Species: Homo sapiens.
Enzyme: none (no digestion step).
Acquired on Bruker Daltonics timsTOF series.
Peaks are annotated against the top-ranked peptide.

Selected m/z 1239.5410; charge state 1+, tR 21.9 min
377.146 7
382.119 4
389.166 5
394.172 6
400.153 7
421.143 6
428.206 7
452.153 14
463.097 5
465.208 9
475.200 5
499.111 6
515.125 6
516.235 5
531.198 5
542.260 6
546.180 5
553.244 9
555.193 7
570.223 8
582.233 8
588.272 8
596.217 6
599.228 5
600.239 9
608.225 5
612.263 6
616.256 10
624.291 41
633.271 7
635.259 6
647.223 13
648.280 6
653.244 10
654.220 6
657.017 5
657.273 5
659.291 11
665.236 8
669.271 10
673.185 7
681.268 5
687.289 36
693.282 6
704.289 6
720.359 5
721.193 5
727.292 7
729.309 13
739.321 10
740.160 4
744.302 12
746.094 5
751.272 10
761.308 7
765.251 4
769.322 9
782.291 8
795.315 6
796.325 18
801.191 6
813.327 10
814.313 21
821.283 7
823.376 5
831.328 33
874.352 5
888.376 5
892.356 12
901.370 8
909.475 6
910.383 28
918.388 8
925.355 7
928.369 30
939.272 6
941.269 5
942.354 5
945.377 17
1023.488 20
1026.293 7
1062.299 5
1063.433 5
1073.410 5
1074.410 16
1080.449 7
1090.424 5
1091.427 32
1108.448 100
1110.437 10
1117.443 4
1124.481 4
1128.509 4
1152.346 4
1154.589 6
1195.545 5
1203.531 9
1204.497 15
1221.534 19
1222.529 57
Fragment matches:
553.244	y5
624.291	y6
739.321	y7
796.325	y8
910.383	y9
1023.488	y10
616.256	b6
687.289	b7
744.302	b8
831.328	b9
945.377	b10
1108.448	b11
892.356	y9-H2O
599.228	b6-NH3
669.271	b7-H2O
727.292	b8-NH3
813.327	b9-H2O
814.313	b9-NH3
928.369	b10-NH3
1090.424	b11-H2O
1091.427	b11-NH3
659.291	a7
1080.449	a11
1221.534	precursor-H2O
1222.529	precursor-NH3
Candidate peptides:
- SEINGDAGSNYI | confident, 99%
PTMs: none; Molecular formula: C51H78N14O22; Calculated mass: 1238.5415 Da; Share of listed intensity explained: 53%; Backbone bonds with an ion: 10 of 11; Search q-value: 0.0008; Protein match: Receptor-type tyrosine-protein phosphatase C (PTPRC, P08575); Location: 697-708; Organism: Homo sapiens; Neutral mass: 1238.534 Da